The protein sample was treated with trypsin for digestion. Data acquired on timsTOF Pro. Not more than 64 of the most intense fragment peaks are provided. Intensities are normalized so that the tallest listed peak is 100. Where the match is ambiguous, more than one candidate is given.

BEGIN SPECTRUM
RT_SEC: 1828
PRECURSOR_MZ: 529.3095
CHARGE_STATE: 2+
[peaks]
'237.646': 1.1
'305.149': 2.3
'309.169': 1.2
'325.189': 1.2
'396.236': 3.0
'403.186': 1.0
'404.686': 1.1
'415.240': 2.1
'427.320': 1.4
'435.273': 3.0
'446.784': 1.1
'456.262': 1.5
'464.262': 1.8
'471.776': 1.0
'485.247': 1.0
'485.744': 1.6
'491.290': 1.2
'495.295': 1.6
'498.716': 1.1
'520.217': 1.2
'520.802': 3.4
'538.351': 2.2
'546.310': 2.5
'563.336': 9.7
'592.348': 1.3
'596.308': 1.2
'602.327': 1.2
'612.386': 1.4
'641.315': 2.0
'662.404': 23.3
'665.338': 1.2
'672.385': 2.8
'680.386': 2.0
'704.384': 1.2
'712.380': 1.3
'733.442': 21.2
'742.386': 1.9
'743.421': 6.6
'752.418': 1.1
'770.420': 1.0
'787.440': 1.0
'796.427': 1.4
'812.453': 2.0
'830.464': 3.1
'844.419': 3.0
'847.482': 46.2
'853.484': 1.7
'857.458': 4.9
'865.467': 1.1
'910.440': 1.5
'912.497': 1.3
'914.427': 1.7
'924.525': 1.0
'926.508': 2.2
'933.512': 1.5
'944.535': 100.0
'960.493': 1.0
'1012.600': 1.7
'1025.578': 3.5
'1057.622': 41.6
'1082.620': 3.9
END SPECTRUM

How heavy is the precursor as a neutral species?
By the relation M = (m/z − 1.00728) × 2, M is 1056.604 Da.

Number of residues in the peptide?
Number of residues: 9.

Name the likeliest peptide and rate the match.
LPNAVQLFR
Confidence: 99%
Competing matches: none

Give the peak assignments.
m/z 944.535: y8
m/z 847.482: y7
m/z 1057.622: prec
m/z 662.404: y5
m/z 733.442: y6
m/z 563.336: y4
m/z 520.802: prec-NH3++
m/z 830.464: y7-NH3
m/z 435.273: y3
m/z 546.310: y4-NH3
m/z 464.262: y8-NH3++
m/z 495.295: b5
m/z 325.189: b3